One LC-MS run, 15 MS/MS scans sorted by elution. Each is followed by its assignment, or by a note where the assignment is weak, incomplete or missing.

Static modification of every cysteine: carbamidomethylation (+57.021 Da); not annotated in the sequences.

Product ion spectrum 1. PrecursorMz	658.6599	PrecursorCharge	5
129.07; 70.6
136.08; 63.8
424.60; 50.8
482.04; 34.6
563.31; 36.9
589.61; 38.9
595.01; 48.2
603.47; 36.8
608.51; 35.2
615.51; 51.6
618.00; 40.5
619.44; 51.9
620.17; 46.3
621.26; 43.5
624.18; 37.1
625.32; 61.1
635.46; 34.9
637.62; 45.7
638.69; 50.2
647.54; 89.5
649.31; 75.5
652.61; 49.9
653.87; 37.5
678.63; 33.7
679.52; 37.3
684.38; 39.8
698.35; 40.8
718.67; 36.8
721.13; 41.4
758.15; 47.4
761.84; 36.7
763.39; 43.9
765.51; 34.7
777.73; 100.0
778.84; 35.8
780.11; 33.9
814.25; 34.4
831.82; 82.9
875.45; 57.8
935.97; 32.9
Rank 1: no reliable match
Measured neutral mass: 3288.263 Da

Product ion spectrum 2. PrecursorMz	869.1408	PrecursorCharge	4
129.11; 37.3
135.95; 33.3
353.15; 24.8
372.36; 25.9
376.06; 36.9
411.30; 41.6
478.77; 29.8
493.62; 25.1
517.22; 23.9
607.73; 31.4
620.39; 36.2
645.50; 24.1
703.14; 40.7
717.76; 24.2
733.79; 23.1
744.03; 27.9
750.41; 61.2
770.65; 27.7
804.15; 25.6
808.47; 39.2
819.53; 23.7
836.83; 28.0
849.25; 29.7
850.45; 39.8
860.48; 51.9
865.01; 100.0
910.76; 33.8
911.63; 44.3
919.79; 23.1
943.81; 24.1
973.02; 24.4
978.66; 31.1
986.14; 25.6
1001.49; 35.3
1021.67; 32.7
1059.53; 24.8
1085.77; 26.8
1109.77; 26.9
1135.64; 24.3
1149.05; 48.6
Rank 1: unknown
Measured neutral mass: 3472.534 Da

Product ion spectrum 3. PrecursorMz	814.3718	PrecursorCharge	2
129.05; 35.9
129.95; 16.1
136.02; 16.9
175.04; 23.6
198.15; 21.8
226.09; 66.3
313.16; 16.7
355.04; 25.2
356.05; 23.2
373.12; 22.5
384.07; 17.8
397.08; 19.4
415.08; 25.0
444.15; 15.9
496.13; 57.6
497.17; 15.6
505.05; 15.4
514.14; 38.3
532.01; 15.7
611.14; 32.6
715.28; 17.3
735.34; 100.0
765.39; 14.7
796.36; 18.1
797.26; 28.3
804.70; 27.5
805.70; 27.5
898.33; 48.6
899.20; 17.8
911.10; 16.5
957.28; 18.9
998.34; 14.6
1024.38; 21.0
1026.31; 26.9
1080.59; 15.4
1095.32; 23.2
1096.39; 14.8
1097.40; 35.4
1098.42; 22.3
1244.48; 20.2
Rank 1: DPTADTEDHMAAVVR (confidence 0.35)
Measured neutral mass: 1626.729 Da
Marked peaks:
| m/z | ion |
|---|---|
| 175.04 | y(1)+ |
| 373.12 | y(3)+ |
| 444.15 | y(4)+ |
| 898.33 | y(8)+ |
| 514.14 | y(9)++ |
| 355.04 | y(3)-H2O+ |
| 1095.32 | b(10)-H2O+ |
| 899.20 | y(8)+ isotope |
| 1096.39 | b(10)-H2O+ isotope |

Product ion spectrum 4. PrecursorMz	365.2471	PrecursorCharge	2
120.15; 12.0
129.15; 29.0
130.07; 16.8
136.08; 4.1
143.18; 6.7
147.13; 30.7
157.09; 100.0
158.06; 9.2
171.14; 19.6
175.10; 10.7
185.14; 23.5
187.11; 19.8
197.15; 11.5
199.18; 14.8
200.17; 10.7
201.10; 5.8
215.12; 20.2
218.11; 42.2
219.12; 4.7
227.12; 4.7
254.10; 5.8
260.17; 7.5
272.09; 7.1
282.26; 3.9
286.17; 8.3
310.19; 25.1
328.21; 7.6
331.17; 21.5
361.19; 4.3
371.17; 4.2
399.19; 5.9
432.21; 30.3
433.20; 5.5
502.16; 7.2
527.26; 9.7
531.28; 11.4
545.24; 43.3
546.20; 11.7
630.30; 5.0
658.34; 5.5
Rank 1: ALLTLAK (confidence 0.95)
Mass error: +0.0 ppm
Backbone bonds with an ion: 6 of 6
Measured neutral mass: 728.480 Da
Marked peaks:
| m/z | ion |
|---|---|
| 147.13 | y(1)+ |
| 218.11 | y(2)+ |
| 331.17 | y(3)+ |
| 432.21 | y(4)+ |
| 545.24 | y(5)+ |
| 658.34 | y(6)+ |
| 185.14 | b(2)+ |
| 399.19 | b(4)+ |
| 129.15 | y(1)-H2O+ |
| 157.09 | a(2)+ |
| 371.17 | a(4)+ |
| 433.20 | y(4)+ isotope |
| 546.20 | y(5)+ isotope |

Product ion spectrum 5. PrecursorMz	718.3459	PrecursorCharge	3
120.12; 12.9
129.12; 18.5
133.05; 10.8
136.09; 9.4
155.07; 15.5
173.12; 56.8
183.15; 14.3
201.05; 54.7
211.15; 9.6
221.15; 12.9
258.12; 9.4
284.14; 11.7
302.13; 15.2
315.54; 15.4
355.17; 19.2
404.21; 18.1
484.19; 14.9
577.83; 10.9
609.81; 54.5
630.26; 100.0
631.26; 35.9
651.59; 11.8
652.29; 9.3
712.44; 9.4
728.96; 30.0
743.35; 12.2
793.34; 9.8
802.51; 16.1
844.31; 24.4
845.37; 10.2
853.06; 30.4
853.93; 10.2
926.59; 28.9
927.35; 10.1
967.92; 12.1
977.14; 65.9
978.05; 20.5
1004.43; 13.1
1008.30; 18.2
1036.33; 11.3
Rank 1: VTAEDLDWEKEAAFQCIK (confidence 0.30)
Measured neutral mass: 2152.016 Da
Marked peaks:
| m/z | ion |
|---|---|
| 977.14 | y(16)++ |
| 201.05 | b(2)+ |
| 1004.43 | b(17)++ |
| 129.12 | y(1)-H2O+ |
| 183.15 | b(2)-H2O+ |
| 173.12 | a(2)+ |
| 712.44 | precursor-H2O+++ |
| 120.12 | imm. F |

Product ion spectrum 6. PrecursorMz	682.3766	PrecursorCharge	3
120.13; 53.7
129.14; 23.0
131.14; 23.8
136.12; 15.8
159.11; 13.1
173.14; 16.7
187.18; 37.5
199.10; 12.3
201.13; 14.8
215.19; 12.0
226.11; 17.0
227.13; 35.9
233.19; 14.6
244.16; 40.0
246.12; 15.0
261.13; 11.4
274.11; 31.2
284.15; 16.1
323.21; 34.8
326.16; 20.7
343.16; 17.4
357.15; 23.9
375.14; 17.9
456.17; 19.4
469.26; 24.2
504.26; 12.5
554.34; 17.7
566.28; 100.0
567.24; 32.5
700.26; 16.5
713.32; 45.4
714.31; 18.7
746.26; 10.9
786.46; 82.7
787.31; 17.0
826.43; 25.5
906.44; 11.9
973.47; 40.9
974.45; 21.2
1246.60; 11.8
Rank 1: PQM(ox)TFGRLQGISPKIMPK (confidence 0.80)
Measured neutral mass: 2044.108 Da
Marked peaks:
| m/z | ion |
|---|---|
| 244.16 | y(2)+ |
| 375.14 | y(3)+ |
| 713.32 | y(6)+ |
| 786.46 | y(14)++ |
| 226.11 | b(2)+ |
| 187.18 | b(3)++ |
| 129.14 | y(1)-H2O+ |
| 227.13 | y(2)-NH3+ |
| 456.17 | b(4)-H2O+ |
| 357.15 | y(3)-H2O+ or y(6)++ |
| 120.13 | imm. F |
| 714.31 | y(6)+ isotope |

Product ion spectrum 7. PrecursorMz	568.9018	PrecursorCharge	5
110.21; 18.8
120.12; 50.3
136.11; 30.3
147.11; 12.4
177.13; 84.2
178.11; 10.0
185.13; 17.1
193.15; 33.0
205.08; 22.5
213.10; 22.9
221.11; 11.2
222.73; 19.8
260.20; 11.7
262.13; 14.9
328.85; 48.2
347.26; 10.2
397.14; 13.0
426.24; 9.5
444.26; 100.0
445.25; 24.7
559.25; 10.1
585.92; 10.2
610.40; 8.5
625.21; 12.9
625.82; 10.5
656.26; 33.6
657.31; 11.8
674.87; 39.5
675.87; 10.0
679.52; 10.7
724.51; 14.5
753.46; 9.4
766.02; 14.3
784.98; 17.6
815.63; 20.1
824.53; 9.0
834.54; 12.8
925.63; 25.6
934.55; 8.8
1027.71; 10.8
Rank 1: GFGYVELENREDLIHVLSLPDPSIK (confidence 0.90)
Mass error: -1.1 ppm
Backbone bonds with an ion: 8 of 24
Taxon: Drosophila melanogaster
Measured neutral mass: 2839.473 Da
Marked peaks:
| m/z | ion |
|---|---|
| 147.11 | y(1)+ |
| 260.20 | y(2)+ |
| 347.26 | y(3)+ |
| 444.26 | y(4)+ |
| 222.73 | y(4)++ |
| 559.25 | y(5)+ |
| 656.26 | y(6)+ |
| 328.85 | y(6)++ |
| 205.08 | b(2)+ |
| 262.13 | b(3)+ |
| 426.24 | y(4)-H2O+ |
| 1027.71 | b(18)-H2O++ |
| 177.13 | a(2)+ |
| 397.14 | a(4)+ |
| 120.12 | imm. F |
| 136.11 | imm. Y |
| 445.25 | y(4)+ isotope |
| 657.31 | y(6)+ isotope |

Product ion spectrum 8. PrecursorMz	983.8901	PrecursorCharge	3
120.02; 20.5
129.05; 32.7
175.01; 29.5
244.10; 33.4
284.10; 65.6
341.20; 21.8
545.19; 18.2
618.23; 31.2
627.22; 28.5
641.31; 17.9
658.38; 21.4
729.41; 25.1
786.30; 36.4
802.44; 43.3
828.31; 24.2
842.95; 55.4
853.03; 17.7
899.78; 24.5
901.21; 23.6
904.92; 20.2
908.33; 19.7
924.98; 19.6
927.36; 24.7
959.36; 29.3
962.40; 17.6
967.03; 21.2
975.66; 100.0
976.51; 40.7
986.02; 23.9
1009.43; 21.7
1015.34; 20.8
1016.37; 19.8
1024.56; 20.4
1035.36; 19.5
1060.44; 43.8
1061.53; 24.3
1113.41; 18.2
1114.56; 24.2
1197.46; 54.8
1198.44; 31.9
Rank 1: VKPVQNSGTLPIICQSIVNVAIGSVTVR (confidence 0.90)
Mass error: +0.1 ppm
Backbone bonds with an ion: 5 of 27
Measured neutral mass: 2948.648 Da
Marked peaks:
| m/z | ion |
|---|---|
| 175.01 | y(1)+ |
| 618.23 | y(6)+ |
| 802.44 | y(8)+ |
| 1114.56 | y(11)+ |
| 1024.56 | b(10)+ |
| 853.03 | b(16)-H2O++ |

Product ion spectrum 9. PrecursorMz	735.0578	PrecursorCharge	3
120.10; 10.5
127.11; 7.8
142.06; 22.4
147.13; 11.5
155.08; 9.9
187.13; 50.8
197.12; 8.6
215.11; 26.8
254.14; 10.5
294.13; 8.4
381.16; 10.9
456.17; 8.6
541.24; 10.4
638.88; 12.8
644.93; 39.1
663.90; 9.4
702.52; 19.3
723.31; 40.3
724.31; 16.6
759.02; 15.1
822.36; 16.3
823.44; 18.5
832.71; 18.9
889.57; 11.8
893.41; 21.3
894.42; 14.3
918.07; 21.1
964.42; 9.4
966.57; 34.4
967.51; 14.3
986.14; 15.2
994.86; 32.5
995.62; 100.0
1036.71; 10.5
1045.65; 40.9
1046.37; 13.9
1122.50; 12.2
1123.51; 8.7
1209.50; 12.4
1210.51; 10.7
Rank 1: no confident match
Measured neutral mass: 2202.152 Da

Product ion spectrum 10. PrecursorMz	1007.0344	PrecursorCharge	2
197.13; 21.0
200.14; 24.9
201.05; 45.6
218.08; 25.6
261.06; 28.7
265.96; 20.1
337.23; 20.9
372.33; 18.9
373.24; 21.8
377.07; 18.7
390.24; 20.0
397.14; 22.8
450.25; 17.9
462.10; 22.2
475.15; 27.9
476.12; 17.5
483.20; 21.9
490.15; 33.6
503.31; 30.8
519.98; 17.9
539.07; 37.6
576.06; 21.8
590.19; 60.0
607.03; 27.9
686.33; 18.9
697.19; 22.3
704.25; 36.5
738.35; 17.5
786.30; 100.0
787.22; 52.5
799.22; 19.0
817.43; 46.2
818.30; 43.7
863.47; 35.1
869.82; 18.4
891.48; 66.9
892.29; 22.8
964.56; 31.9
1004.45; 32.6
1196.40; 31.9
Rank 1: ETNFIVLHIQDLNVTEK (confidence 0.40)
Measured neutral mass: 2012.054 Da
Marked peaks:
| m/z | ion |
|---|---|
| 377.07 | y(3)+ |
| 476.12 | y(4)+ |
| 590.19 | y(5)+ |
| 1196.40 | y(10)+ |
| 704.25 | b(6)+ |
| 817.43 | b(7)+ |
| 475.15 | b(4)-NH3+ |
| 799.22 | b(7)-H2O+ |
| 686.33 | b(6)-H2O+ or y(6)-NH3+ |

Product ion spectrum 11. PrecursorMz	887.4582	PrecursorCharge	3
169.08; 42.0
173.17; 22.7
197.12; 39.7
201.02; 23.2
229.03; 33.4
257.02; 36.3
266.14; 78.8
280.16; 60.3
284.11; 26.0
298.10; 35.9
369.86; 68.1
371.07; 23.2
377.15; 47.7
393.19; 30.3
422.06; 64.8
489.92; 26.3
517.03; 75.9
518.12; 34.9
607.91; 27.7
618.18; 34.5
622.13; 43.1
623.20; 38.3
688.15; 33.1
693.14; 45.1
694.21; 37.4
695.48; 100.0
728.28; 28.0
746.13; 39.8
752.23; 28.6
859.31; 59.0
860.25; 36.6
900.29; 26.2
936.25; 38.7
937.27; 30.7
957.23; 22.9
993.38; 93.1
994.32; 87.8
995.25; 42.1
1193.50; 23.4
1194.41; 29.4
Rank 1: no confident match
Measured neutral mass: 2659.353 Da

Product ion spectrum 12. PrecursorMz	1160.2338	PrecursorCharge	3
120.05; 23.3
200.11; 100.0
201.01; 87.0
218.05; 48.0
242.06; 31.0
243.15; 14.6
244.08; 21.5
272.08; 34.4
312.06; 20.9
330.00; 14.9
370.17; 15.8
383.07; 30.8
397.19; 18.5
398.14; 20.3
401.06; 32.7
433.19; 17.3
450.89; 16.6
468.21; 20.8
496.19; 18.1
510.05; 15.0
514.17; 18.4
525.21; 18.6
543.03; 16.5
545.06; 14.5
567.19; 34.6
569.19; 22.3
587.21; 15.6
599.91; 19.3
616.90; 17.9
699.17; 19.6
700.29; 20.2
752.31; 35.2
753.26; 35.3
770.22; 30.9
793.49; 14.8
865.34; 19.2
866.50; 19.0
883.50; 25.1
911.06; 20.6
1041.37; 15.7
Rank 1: ETVALANAISALEQSGCAEIDKICGNLGDFLQA (confidence 0.90)
Mass error: +1.1 ppm
Backbone bonds with an ion: 8 of 32
Taxon: Drosophila melanogaster
Measured neutral mass: 3477.680 Da
Marked peaks:
| m/z | ion |
|---|---|
| 218.05 | y(2)+ |
| 330.00 | b(3)+ |
| 401.06 | b(4)+ |
| 514.17 | b(5)+ |
| 699.17 | b(7)+ |
| 770.22 | b(8)+ |
| 883.50 | b(9)+ |
| 1041.37 | b(11)+ |
| 200.11 | y(2)-H2O+ |
| 312.06 | b(3)-H2O+ |
| 383.07 | b(4)-H2O+ |
| 496.19 | b(5)-H2O+ |
| 567.19 | b(6)-H2O+ |
| 752.31 | b(8)-H2O+ |
| 753.26 | b(8)-NH3+ |
| 865.34 | b(9)-H2O+ |
| 120.05 | imm. F |

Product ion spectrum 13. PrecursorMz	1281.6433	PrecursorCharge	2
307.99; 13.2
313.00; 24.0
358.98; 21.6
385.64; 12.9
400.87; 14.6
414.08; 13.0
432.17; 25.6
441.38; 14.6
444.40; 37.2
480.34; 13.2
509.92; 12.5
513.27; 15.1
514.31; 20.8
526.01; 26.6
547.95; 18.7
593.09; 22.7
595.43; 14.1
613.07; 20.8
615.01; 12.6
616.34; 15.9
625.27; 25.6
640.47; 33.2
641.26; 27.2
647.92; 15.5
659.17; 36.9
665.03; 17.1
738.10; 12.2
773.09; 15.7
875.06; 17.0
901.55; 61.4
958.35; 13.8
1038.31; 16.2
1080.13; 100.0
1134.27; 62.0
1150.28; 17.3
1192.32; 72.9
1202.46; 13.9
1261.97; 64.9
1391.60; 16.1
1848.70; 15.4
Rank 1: not identified
Measured neutral mass: 2561.272 Da

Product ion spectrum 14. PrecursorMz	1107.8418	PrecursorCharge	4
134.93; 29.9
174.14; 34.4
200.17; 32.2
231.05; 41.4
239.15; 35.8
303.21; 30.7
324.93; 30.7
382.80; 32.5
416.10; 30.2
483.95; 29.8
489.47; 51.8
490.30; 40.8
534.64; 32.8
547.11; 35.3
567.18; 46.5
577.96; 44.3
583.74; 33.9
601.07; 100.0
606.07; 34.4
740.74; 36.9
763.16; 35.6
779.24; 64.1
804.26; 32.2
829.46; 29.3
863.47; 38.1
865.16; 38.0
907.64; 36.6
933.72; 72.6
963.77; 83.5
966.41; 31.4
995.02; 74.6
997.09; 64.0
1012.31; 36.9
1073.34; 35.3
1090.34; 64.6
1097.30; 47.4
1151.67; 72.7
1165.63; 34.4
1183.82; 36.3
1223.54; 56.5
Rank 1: unassigned
Measured neutral mass: 4427.338 Da

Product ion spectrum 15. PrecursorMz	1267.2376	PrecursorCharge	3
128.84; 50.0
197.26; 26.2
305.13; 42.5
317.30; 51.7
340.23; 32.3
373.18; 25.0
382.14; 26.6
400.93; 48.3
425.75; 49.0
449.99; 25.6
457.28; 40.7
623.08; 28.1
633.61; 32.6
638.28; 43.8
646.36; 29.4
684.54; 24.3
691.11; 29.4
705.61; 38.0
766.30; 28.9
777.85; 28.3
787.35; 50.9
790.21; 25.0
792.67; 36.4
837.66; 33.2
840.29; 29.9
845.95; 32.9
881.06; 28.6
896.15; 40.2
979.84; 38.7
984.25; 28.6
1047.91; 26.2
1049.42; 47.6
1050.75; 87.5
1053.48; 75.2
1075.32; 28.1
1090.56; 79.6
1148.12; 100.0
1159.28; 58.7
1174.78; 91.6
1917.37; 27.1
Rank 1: no reliable match
Measured neutral mass: 3798.691 Da

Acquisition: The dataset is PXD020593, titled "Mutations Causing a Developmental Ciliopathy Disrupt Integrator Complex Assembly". Organisms in this study: Drosophila melanogaster and Homo sapiens. Experimental condition: strain: S2. Proteins were proteolysed with trypsin. Recorded on Orbitrap Fusion. Low-resolution MS/MS; allow 0.5 m/z on fragment masses.